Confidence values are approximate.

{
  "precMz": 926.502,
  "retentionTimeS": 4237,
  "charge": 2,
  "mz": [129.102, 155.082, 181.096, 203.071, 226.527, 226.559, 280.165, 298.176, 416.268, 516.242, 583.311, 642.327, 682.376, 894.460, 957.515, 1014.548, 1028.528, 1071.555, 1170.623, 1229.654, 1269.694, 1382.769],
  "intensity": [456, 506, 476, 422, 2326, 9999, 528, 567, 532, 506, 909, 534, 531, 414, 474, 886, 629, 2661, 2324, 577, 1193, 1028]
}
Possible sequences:
1. GDPTVLVVGGGQAGLDVAAR (0.90)
PTMs: none
Chemical formula: C79H134N24O27
Calculated mass: 1850.9850 Da
Backbone bonds with an ion: 7 of 19
From protein: FAD/NAD-binding domain-containing protein (FOMPIDRAFT_143501, S8F254)
Measured neutral mass: 1850.989 Da
Labelled peaks:
- internal PTV-H2O, 280.165
- internal PTV, 298.176
- y4, 416.268
- b6, 583.311
- b7, 682.376
- y10, 957.515
- y11, 1014.548
- y12, 1071.555
- y13, 1170.623
- y14, 1269.694
- y15, 1382.769

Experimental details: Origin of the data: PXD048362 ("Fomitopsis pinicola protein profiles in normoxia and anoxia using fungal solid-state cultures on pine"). This one is from Fomitopsis pinicola. Shotgun proteomics compared the brown-rot fungus Fomitopsis pinicola grown in solid-state culture on pine wood under normoxia (air) and anoxia (nitrogen). The aim was to characterise the molecular changes, including wood-degrading enzymes, induced by each atmosphere. Enzyme: trypsin. The instrument used was Orbitrap Exploris 480.